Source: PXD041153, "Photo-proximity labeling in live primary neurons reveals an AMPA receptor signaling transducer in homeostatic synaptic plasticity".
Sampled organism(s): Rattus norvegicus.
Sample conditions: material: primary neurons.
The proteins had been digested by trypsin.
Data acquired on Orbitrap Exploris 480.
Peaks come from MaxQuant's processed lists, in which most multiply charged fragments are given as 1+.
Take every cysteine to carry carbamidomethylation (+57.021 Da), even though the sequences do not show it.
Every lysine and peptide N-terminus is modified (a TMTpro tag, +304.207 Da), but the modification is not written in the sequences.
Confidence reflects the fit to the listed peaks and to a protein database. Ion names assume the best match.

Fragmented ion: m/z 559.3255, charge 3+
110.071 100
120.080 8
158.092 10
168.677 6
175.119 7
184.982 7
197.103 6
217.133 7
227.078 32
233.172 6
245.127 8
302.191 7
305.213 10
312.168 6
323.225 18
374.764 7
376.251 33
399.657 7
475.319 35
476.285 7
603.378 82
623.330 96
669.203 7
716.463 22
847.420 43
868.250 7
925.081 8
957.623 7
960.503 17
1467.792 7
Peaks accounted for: 175.119 (y1), 623.330 (y5), 312.168 (y5^2+), 847.420 (y7), 960.503 (y8), 376.251 (b1), 475.319 (b2), 603.378 (b3), 716.463 (b4), 158.092 (y1-NH3), 217.133 (internal PF-CO), 245.127 (internal PF), 110.071 (H immonium), 120.080 (F immonium), 305.213 (intact tag)
Candidate peptides:
1) AVQIISHPFFGR	99%
Elemental formula: C73[13C]7H123N19[15N]2O18
Theoretical neutral mass: 1674.9531 Da
Intensity explained: 78%
Backbone bonds with an ion: 7 of 11
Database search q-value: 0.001
Measured neutral mass: 1674.955 Da